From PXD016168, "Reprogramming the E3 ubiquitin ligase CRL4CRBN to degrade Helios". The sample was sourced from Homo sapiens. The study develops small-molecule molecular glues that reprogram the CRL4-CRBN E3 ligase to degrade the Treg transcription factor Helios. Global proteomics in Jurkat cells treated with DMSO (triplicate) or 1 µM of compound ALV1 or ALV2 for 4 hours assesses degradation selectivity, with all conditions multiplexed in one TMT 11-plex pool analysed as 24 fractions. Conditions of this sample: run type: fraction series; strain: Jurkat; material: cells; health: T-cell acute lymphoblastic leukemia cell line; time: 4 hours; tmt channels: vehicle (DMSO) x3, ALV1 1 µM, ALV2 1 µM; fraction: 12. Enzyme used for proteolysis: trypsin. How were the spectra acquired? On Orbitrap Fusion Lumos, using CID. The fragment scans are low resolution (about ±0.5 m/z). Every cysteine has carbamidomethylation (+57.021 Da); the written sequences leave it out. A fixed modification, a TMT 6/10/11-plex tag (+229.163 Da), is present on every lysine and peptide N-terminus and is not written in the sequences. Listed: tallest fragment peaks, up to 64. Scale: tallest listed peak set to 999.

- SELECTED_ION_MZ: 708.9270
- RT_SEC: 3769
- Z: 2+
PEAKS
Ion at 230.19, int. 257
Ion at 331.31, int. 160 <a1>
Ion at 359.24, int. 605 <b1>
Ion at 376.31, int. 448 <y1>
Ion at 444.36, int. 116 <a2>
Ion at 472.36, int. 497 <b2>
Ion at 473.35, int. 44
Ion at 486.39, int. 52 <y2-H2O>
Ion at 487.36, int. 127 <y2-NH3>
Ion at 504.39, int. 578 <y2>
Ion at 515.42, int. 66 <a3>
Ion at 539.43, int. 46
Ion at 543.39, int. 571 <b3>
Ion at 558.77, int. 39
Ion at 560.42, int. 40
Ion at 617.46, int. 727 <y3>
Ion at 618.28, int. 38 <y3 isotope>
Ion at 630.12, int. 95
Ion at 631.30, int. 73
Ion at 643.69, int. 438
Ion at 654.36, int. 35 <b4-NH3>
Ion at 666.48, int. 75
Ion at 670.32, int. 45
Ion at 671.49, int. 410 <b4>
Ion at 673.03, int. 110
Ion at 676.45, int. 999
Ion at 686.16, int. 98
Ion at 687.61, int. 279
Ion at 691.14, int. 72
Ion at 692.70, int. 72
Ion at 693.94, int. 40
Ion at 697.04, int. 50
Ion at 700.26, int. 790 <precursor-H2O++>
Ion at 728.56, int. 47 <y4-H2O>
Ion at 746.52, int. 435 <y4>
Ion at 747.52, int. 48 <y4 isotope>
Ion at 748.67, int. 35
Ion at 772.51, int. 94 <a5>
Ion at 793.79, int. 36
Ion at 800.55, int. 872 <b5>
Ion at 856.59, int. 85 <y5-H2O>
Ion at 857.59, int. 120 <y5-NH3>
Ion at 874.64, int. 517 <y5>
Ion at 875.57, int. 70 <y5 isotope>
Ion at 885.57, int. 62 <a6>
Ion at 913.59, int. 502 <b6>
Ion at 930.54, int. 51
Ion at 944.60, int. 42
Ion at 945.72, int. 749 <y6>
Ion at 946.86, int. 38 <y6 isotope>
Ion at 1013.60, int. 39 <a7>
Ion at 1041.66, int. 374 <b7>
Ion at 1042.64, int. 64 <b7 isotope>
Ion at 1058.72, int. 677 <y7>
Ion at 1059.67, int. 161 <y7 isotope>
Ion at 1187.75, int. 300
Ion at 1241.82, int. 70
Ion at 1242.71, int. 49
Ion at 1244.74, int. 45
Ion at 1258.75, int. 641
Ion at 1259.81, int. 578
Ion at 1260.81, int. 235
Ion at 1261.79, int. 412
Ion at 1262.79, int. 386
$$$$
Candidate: ELAQQ[Deamidated]IQK
Probability: 99%
PTMs: deamidation on Q5; Elemental formula: C57[13C]8H111N13[15N]2O19; Error: +0.3 ppm; Backbone bonds with an ion: 7 of 7; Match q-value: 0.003; Neutral mass: 1415.839 Da